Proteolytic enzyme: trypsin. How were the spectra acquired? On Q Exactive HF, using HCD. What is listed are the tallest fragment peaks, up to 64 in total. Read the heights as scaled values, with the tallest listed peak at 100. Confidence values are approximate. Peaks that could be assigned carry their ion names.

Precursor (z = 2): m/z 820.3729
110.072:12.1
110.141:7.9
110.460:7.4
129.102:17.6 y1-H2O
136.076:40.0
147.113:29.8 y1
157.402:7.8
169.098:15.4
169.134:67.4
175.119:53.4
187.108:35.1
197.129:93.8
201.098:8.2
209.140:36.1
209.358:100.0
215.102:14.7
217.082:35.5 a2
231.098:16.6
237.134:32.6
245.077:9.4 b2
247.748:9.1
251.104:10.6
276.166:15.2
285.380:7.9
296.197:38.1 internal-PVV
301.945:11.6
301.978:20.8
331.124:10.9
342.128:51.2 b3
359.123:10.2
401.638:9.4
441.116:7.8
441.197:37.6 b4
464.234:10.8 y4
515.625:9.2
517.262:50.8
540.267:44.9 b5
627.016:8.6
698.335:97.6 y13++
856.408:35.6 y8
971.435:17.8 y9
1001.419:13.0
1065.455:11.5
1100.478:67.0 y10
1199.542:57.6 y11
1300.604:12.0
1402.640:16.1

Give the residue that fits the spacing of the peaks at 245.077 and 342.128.
A gap of 97.051 fits proline (P), residue mass 97.053.

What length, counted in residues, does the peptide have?
The peptide is 15 residues long.

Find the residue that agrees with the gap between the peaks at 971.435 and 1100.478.
Subtraction gives 129.043, which matches the residue mass of glutamate (E) (129.043).

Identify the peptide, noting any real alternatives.
DEPVVEN(+0.98)GSTFSETK [very strong, 99%]

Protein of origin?
Acyl-CoA-binding domain-containing protein 4 (ACBP4, Q9MA55), residues 126 to 140 (not unique: other genes encoding it, 4).

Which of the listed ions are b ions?
b2, b3, b4 and b5.